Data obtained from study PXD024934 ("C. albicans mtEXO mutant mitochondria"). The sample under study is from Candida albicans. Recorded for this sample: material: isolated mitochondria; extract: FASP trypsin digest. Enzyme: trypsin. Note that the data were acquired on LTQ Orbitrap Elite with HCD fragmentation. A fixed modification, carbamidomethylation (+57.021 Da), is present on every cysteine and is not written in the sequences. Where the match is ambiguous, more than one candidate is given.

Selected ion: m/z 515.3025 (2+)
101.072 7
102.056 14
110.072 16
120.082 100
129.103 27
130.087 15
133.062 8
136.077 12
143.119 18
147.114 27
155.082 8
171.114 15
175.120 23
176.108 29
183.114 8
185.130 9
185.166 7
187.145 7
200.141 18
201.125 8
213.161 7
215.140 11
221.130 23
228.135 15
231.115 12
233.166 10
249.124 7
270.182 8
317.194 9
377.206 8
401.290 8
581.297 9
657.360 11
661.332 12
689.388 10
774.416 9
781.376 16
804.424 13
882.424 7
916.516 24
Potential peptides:
1. IGGINETVVK (0.99)
Modifications: none | Molecular formula: C45H80N12O15 | Monoisotopic mass: 1028.5866 Da | Precursor mass error: +3.7 ppm | Bonds covered: 5 of 9 | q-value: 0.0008 | Taxon: Candida albicans | Precursor neutral mass: 1028.590 Da | Order not fixed by the main ion series: N5-V9
Assignments: 102.056 = immonium E, 129.103 = y1-H2O, 130.087 = y1-NH3, 143.119 = a2, 147.114 = y1, 171.114 = b2, 200.141 = a3, 228.135 = b3, 689.388 = y6, 916.516 = y9
Probable co-eluting peptide: FTAEGFTEK/2 at m/z 515.25, with 249.124 = b2, 377.206 = y3, 581.297 = y5, 781.376 = y7, 882.424 = y8